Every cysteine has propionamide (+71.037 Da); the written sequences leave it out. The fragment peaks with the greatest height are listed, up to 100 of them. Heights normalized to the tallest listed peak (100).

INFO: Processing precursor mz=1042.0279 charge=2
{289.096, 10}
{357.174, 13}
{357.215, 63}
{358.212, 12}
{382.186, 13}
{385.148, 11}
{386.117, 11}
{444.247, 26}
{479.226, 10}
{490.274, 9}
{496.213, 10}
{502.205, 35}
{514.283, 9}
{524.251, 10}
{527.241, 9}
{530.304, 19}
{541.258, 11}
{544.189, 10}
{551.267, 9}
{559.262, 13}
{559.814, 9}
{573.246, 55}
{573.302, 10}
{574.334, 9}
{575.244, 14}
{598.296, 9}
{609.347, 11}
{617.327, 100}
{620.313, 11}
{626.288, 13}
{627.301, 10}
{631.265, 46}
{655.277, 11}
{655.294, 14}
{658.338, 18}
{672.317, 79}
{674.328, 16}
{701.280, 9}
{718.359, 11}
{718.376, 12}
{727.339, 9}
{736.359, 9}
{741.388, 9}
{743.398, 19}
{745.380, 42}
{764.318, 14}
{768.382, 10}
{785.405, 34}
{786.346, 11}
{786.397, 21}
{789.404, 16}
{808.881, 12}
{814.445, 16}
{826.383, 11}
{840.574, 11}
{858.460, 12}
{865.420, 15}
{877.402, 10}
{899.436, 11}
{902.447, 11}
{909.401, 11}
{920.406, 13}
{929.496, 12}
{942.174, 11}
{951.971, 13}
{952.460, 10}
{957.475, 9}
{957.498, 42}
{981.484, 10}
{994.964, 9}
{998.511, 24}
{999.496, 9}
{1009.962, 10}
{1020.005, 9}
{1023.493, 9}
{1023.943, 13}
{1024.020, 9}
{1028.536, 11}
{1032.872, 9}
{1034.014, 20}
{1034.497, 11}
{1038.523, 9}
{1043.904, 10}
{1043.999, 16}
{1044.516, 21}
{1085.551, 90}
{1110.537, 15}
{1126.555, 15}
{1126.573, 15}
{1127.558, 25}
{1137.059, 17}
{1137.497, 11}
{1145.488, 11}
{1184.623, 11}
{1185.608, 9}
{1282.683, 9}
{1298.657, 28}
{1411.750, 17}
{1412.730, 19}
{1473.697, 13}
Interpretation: NCNVAVINVGAPAAGMNAAVR, probability 0.99
Formula: C86H147N29O27S2; Monoisotopic mass: 2082.0463 Da; Explained intensity: 33%; Backbone bonds with an ion: 12 of 20; Taxon: Homo sapiens; Termini: one end was not made by the enzyme; Stretches of unproven order: N1-C2, N3-V4, P12-A13, G15-M16, N17-R21
Assignments: b2 at 289.096; b3-NH3 at 386.117; b4 at 502.205; y5 at 530.304; b5 at 573.246; b6-NH3 at 655.294; b6 at 672.317; y7 at 718.359; b7-NH3 at 768.382; b7 at 785.405; y8 at 789.404; b8 at 899.436; y10 at 957.498; b9-NH3 at 981.484; b9 at 998.511; y11 at 1028.536; b10-NH3 at 1038.523; y12 at 1085.551; b11 at 1126.573; y13 at 1184.623; y14 at 1298.657; y15 at 1411.750

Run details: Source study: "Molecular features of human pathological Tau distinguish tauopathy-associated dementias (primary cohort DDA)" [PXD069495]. Sample organism: Homo sapiens. Experimental condition: material: cerebral cortex; clinical group: Alzheimer disease; extract: sarkosyl-insoluble fraction. The digest was prepared with trypsin. Measured on timsTOF Pro.